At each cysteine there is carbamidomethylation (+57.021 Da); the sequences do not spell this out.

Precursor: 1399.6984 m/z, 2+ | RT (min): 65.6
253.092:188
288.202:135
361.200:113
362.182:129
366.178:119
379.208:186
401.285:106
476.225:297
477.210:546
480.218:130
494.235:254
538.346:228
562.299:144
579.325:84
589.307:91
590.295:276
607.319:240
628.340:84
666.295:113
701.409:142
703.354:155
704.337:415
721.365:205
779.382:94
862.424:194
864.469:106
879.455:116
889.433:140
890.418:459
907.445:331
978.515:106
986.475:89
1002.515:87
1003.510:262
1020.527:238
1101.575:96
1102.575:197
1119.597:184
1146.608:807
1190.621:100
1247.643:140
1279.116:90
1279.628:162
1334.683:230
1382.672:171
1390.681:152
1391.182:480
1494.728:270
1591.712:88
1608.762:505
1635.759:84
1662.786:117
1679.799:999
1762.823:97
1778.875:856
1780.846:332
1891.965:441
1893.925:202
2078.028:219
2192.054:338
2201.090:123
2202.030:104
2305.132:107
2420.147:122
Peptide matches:
#1 QLHDINWIVANCSTPANYYHILR [99%]
Calculated mass: 2797.3759 Da | Mass error: +2.3 ppm | Explained intensity: 87% | Cleavages seen: 19 of 22 | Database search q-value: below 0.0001 | Source protein: 2-oxoglutarate dehydrogenase, mitochondrial (Ogdh1, A8JNU6) | Protein positions: 813-835 | Taxon: Drosophila melanogaster | Neutral mass: 2797.382 Da
Ions assigned: 288.202 y2 | 401.285 y3 | 538.346 y4 | 701.409 y5 | 864.469 y6 | 978.515 y7 | 1146.608 y9 | 1247.643 y10 | 1334.683 y11 | 1494.728 y12 | 1608.762 y13 | 1679.799 y14 | 1778.875 y15 | 1891.965 y16 | 2078.028 y17 | 2192.054 y18 | 2305.132 y19 | 2420.147 y20 | 1279.116 y21 2+ | 379.208 b3 | 494.235 b4 | 607.319 b5 | 721.365 b6 | 907.445 b7 | 1020.527 b8 | 1119.597 b9 | 1190.621 b10 | 1591.712 y13-NH3 | 1662.786 y14-NH3 | 361.200 b3-H2O | 362.182 b3-NH3 | 476.225 b4-H2O | 477.210 b4-NH3 | 589.307 b5-H2O | 590.295 b5-NH3 | 703.354 b6-H2O | 704.337 b6-NH3 | 889.433 b7-H2O | 890.418 b7-NH3 | 1002.515 b8-H2O | 1003.510 b8-NH3 | 1101.575 b9-H2O | 1102.575 b9-NH3 | 1635.759 b14-NH3 | 579.325 a5 | 1390.681 p-H2O 2+ | 1391.182 p-NH3 2+ | 253.092 HD internal | 366.178 LHD internal | 480.218 HDIN internal | 1279.628 y21 2+ isotope

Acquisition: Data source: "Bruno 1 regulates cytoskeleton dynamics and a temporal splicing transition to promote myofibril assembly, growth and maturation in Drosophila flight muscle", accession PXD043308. Sample origin: Drosophila melanogaster. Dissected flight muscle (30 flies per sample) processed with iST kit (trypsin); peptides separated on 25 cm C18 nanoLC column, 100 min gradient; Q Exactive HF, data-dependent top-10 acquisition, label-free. Sample details: material: flight muscle. For digestion, trypsin was used. How were the spectra acquired? On Q Exactive HF, using HCD.